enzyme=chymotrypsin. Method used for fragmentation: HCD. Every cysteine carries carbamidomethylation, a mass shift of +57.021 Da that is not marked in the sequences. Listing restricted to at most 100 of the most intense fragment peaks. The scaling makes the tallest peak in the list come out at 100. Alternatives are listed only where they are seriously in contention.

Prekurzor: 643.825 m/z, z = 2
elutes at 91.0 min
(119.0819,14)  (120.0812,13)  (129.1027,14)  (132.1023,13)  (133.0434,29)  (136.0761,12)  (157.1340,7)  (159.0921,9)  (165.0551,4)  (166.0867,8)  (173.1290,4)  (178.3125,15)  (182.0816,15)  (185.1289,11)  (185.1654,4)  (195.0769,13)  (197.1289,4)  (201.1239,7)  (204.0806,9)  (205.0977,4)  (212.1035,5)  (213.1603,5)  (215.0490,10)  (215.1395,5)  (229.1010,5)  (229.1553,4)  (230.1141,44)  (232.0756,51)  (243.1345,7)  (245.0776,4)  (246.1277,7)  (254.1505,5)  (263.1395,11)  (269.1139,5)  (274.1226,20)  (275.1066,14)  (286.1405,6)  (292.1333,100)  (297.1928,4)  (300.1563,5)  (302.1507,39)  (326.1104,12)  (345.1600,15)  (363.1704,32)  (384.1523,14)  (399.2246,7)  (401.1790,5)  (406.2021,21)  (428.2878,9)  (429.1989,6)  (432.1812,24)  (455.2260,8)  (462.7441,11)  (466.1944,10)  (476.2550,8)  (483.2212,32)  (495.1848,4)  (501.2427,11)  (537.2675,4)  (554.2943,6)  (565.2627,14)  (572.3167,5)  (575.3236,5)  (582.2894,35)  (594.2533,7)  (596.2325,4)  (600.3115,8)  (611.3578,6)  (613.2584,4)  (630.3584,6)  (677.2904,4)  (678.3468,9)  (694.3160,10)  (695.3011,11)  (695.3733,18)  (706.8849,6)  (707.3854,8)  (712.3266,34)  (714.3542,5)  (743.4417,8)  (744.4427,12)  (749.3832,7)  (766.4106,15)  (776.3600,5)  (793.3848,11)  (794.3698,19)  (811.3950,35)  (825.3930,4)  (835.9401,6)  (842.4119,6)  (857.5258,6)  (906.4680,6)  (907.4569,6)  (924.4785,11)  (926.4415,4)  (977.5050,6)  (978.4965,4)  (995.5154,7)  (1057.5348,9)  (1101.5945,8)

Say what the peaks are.
132.1023	y1+
133.0434	immonium C(cam)
212.1035	b2-H2O+
230.1141	b2+
274.1226	y2-H2O+
292.1333	y2+
345.1600	y3-H2O+
363.1704	y3+
384.1523	internal-PDGN
476.2550	y4+
483.2212	internal-PDGNV
575.3236	y5+
582.2894	internal-PDGNVV
596.2325	b6-NH3+
613.2584	b6+
694.3160	b7-H2O+
695.3011	b7-NH3+
712.3266	b7+
793.3848	b8-H2O+
794.3698	b8-NH3+
811.3950	b8+
906.4680	b9-H2O+
907.4569	b9-NH3+
924.4785	b9+
977.5050	b10-H2O+
978.4965	b10-NH3+
995.5154	b10+
1057.5348	y10+

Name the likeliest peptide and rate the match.
- TQPDGNVVIACL | 0.99

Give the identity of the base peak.
The annotation at m/z 292.1333 is y2+, which stands for the last 2 residues (CL), charge 1+.

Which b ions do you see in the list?
b2, b6, b7, b8, b9 and b10.

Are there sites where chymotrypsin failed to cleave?
No.

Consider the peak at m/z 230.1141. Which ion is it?
The peak at m/z 230.1141 belongs to b2+, i.e. the first 2 residues (TQ), charge 1+.